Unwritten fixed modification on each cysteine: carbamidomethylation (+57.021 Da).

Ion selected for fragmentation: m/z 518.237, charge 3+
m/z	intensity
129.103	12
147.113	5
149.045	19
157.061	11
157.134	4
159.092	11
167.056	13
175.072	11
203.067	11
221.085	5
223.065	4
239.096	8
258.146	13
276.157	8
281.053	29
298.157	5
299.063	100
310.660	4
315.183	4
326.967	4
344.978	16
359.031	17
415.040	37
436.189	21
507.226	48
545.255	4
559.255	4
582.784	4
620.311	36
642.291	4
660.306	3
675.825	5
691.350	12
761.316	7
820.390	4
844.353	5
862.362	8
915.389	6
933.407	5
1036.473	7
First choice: SDWKEDTALACEK
Estimated confidence: 99%
Chemical formula: C65H101N17O25S; Calculated monoisotopic mass: 1551.6875 Da; Cleavages seen: 10 of 12; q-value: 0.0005; Source protein: TATA box-binding protein-associated factor RNA polymerase I subunit A (TAF1A, Q15573); Protein's organism: Homo sapiens; Neutral mass: 1551.689 Da; Order taken from the database: S1-D2, E5-D6
Peaks accounted for:
129.103	12	y1-H2O
147.113	5	y1
149.045	19	unknown
157.061	11	unknown
157.134	4	unknown
159.092	11	immonium W
167.056	13	unknown
175.072	11	a2
203.067	11	b2
221.085	5	unknown
223.065	4	unknown
239.096	8	unknown
258.146	13	y2-H2O
276.157	8	y2
281.053	29	unknown
298.157	5	unknown
299.063	100	unknown
310.660	4	y5++
315.183	4	internal-WK
326.967	4	unknown
344.978	16	unknown
359.031	17	unknown
415.040	37	unknown
436.189	21	y3
507.226	48	y4
545.255	4	unknown
559.255	4	internal-DWKE
582.784	4	y10++
620.311	36	y5
642.291	4	unknown
660.306	3	unknown
675.825	5	y11++
691.350	12	y6
761.316	7	b6
820.390	4	unknown
844.353	5	b7-H2O
862.362	8	b7
915.389	6	b8-H2O
933.407	5	b8
1036.473	7	y9

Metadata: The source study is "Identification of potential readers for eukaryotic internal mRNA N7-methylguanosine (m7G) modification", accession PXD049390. In terms of species, the sample is from Homo sapiens. The sample: strain: HepG2; material: cell lysate; extract: biotinylated RNA probe streptavidin pull-down; fraction: gel band 06. The protease used was trypsin. Data acquired on Orbitrap Fusion Lumos.